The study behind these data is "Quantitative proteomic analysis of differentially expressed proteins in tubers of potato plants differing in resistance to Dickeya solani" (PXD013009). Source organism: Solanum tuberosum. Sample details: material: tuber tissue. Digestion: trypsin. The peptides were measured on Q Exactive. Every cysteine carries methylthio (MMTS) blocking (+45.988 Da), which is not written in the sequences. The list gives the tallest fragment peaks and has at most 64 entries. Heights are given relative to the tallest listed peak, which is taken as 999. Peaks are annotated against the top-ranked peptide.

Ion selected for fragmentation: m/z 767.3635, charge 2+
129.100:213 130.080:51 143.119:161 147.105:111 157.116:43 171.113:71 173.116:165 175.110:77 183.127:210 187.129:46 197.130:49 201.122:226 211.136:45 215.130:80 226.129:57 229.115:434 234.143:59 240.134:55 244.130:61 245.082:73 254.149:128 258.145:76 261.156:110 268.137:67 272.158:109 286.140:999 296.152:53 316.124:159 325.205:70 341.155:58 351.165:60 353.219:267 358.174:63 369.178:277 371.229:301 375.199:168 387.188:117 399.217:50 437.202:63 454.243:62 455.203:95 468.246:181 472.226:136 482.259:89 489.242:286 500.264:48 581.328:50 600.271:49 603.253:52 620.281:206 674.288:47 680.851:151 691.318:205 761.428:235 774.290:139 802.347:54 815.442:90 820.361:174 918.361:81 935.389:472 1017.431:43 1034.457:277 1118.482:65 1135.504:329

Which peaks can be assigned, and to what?
261.156: y2, 375.199: y3, 489.242: y4, 620.281: y5, 691.318: y6, 820.361: y7, 935.389: y8, 1034.457: y9, 1135.504: y10, 229.115: b2, 286.140: b3, 129.100: y1-H2O, 244.130: y2-NH3, 358.174: y3-NH3, 603.253: y5-NH3, 674.288: y6-NH3, 802.347: y7-H2O, 918.361: y8-NH3, 1017.431: y9-NH3, 1118.482: y10-NH3, 482.259: b5-H2O, 581.328: b6-H2O, 201.122: a2, 258.145: a3, 143.119: int. GL-CO, 171.113: int. GL, 254.149: int. GLT-H2O, 272.158: int. GLT, 371.229: int. GLTV, 387.188: int. DGLT

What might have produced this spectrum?
LDGLTVDEAMNNNK (0.99)

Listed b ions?
b2 and b3.

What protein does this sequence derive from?
Linoleate 9S-lipoxygenase 2 (LOX1.2, O24379), residues 414 to 427; it is shared, with other genes numbering 18.